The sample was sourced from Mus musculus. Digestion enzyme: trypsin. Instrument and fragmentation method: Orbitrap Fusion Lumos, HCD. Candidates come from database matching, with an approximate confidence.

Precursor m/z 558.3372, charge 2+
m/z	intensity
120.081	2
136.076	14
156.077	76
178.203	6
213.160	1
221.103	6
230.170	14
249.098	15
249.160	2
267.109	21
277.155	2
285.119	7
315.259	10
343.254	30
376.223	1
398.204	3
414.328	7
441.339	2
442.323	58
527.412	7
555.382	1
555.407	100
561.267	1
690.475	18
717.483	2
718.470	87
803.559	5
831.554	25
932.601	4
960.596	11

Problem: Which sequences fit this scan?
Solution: [TMT6plex]-LVLYLEH (0.99)

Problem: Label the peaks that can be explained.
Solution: Y immonium = 136.076; y1 = 156.077; int. VL = 213.160; tag ion = 230.170; int. LY-CO = 249.160; y2-H2O = 267.109; int. LY = 277.155; y2 = 285.119; a1 = 315.259; b1 = 343.254; int. VLY = 376.223; y3 = 398.204; a2 = 414.328; b2 = 442.323; a3 = 527.412; b3 = 555.407; y4 = 561.267; a4 = 690.475; b4 = 718.470; a5 = 803.559; b5 = 831.554; a6 = 932.601; b6 = 960.596